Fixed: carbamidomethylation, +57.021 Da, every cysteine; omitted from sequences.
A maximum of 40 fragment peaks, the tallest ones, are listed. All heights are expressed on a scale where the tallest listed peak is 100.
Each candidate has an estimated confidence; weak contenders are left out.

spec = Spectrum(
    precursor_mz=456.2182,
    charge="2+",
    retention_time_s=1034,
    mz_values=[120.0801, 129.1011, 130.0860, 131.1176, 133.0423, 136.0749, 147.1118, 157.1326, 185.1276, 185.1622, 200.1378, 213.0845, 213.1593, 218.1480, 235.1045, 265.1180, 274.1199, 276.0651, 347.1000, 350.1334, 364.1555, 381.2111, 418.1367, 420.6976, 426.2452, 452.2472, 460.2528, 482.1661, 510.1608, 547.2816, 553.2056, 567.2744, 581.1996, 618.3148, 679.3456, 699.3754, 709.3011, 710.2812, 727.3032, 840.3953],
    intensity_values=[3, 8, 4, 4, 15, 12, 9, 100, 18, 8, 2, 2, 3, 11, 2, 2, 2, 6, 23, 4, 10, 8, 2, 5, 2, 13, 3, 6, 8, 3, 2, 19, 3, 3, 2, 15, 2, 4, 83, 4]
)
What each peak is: 147.1118 y(1) +K | 218.1480 y(2) +A | 381.2111 y(3) +Y | 452.2472 y(4) +A | 567.2744 y(5) +D | 727.3032 y(6) +C | 364.1555 y(6)++ | 840.3953 y(7) +L | 420.6976 y(7)++ | 185.1276 b(2) +AL | 129.1011 y(1)-H2O | 130.0860 y(1)-NH3 | 200.1378 y(2)-H2O | 710.2812 y(6)-NH3 | 157.1326 a(2) | 235.1045 AY internal | 274.1199 LC internal | 276.0651 CD internal | 347.1000 CDA internal | 350.1334 DAY internal | 510.1608 CDAY internal | 133.0423 immonium C(cam) | 136.0749 immonium Y
Peptide: ALCDAYAK (prob. 99%)
PTMs: only the fixed ones | Molecular formula: C39H62N10O13S | Calculated monoisotopic mass: 910.4219 Da | Mass error: -0.0 ppm | Explained intensity: 85% | Backbone bonds with an ion: 7 of 7 | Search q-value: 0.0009 | Protein's organism: Caenorhabditis elegans | Observed mass: 910.422 Da

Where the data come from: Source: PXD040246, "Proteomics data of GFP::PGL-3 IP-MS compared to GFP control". Sampled organism(s): Caenorhabditis elegans. Experimental condition: material: embryos; treatment: heat stress (26 °C); extract: GFP-Trap immunoprecipitation. Enzyme used for proteolysis: trypsin. Measured on Orbitrap Exploris 480 (HCD).